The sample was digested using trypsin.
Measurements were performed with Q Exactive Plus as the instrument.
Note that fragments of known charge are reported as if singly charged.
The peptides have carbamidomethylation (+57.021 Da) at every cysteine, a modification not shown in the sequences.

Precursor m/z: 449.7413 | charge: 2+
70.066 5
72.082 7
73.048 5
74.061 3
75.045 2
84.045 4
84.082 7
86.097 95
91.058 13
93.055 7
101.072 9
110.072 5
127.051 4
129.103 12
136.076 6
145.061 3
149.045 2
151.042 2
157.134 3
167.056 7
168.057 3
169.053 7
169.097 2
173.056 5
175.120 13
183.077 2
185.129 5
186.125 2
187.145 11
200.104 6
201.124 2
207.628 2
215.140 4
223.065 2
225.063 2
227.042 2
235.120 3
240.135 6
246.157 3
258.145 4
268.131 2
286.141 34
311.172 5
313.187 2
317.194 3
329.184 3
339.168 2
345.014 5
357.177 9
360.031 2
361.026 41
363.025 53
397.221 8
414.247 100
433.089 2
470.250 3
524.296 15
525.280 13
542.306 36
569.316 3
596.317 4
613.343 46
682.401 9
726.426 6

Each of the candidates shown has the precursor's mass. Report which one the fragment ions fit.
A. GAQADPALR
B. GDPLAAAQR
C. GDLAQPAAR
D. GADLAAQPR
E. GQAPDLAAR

Answer: C (GDLAQPAAR).

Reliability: almost certain, 99%
Peak identities:
y4 414.247
imm L/I 86.097
y6 613.343
y5 542.306
b3 286.141
y1 175.120
y5-NH3 525.280
imm Q 101.072
b4 357.177
y4-NH3 397.221
PAA internal 240.135
AQ internal 200.104
y7 726.426
b2 173.056
imm P 70.066
LA internal 185.129
a3 258.145
imm Q-NH3 84.045
y6-NH3 596.317
LA-CO internal 157.134
a4 329.184
y2 246.157
a2 145.061
y3 317.194
b4-H2O 339.168
b3-H2O 268.131
y4(2+) 207.628
LAQ internal 313.187
PA internal 169.097